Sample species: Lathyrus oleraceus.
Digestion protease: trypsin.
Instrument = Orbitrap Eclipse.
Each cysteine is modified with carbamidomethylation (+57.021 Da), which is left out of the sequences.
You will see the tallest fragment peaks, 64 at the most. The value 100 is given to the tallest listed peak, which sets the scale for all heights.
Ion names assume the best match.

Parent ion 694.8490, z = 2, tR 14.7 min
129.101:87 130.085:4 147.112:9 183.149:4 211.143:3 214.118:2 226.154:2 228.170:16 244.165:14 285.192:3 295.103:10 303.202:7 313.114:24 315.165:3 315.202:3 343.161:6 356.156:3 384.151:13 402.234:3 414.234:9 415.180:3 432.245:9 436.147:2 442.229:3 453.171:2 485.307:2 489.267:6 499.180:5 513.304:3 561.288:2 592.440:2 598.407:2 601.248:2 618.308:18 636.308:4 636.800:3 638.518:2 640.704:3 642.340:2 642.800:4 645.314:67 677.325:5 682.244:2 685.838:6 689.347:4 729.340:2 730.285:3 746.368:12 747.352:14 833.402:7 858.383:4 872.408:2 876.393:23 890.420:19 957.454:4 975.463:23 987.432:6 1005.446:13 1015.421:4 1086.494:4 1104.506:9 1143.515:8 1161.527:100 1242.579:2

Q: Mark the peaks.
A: 147.112 = y1+ +K, 303.202 = y3+ +GV, 432.245 = y4+ +E, 561.288 = y5+ +E, 618.308 = y6+ +G, 747.352 = y7+ +E, 876.393 = y8+ +E, 975.463 = y9+ +V, 1104.506 = y10+ +E, 1161.527 = y11+ +G, 645.314 = y12++ +K, 228.170 = b2+ +VK, 285.192 = b3+ +G, 414.234 = b4+ +E, 513.304 = b5+ +V, 642.340 = b6+ +E, 957.454 = b9+ +EGE, 1086.494 = b10+ +E, 1143.515 = b11+ +G, 1242.579 = b12+ +V, 129.101 = y1-H2O+, 130.085 = y1-NH3+, 729.340 = y7-H2O+, 858.383 = y8-H2O+, 636.308 = y12-H2O++, 636.800 = y12-NH3++, 211.143 = b2-NH3+, 485.307 = a5+, 685.838 = precursor-H2O++, 315.165 = KGE internal, 415.180 = GEVE internal

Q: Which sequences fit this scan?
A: VKGEVEEGEEGVK
Match probability: 99%

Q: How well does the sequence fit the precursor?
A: Referenced to the computed m/z of 694.8488, the error is +0.3 ppm.

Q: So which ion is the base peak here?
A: For m/z 1161.527, the assignment is y11+: the last 11 residues (GEVEEGEEGVK), charge 1+.

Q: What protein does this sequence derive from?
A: Adenine nucleotide transporter bt1 (KIW84_051024, A0A9D4WKY1, Pisum sativum), residues 83 to 95.

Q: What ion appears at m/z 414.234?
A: That's b4+ at m/z 414.234, in other words the first 4 residues (VKGE), charge 1+.